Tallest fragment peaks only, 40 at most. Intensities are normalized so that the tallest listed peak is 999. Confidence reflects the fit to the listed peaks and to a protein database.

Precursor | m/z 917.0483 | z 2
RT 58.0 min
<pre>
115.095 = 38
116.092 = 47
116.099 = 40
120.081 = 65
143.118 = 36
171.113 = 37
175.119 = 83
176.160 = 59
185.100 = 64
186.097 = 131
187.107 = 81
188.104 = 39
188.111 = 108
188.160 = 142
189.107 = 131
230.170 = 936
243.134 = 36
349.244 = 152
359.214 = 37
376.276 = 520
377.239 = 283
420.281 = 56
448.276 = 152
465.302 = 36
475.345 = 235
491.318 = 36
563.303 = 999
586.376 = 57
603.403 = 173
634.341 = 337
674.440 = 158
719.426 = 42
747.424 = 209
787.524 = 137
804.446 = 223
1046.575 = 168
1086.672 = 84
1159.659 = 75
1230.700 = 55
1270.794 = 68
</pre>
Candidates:
#1 [TMT6plex]-FADALGLELAQVK[TMT6plex] - 99%
Calculated mass: 1832.0813 Da; Precursor mass error: +0.4 ppm; Explained intensity: 83%; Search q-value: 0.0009; Protein: Protein phosphatase 1 regulatory subunit (Ppp1r3d, A2AJW4); Protein positions: 85-97; Organism: Mus musculus; Order not fixed by the main ion series: L7-E8
Fragment annotation:
<pre>
115.095 = 38 "n/a"
116.092 = 47 "n/a"
116.099 = 40 "n/a"
120.081 = 65 "Imm-F"
143.118 = 36 "LG-CO internal"
171.113 = 37 "LG internal"
175.119 = 83 "n/a"
176.160 = 59 "n/a"
185.100 = 64 "n/a"
186.097 = 131 "n/a"
187.107 = 81 "n/a"
188.104 = 39 "n/a"
188.111 = 108 "n/a"
188.160 = 142 "n/a"
189.107 = 131 "n/a"
230.170 = 936 "intact tag"
243.134 = 36 "LE internal"
349.244 = 152 "a1+"
359.214 = 37 "n/a"
376.276 = 520 "y1+"
377.239 = 283 "b1+"
420.281 = 56 "a2+"
448.276 = 152 "b2+"
465.302 = 36 "n/a"
475.345 = 235 "y2+"
491.318 = 36 "n/a"
563.303 = 999 "b3+"
586.376 = 57 "y3-NH3+"
603.403 = 173 "y3+"
634.341 = 337 "b4+"
674.440 = 158 "y4+"
719.426 = 42 "a5+"
747.424 = 209 "b5+"
787.524 = 137 "y5+"
804.446 = 223 "b6+"
1046.575 = 168 "b8+"
1086.672 = 84 "y8+"
1159.659 = 75 "b9+"
1230.700 = 55 "b10+"
1270.794 = 68 "y10+"
</pre>

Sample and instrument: Taxon: Mus musculus. Peptides were produced with trypsin as the protease. Peptides were fragmented with HCD and the spectra were recorded on Q Exactive.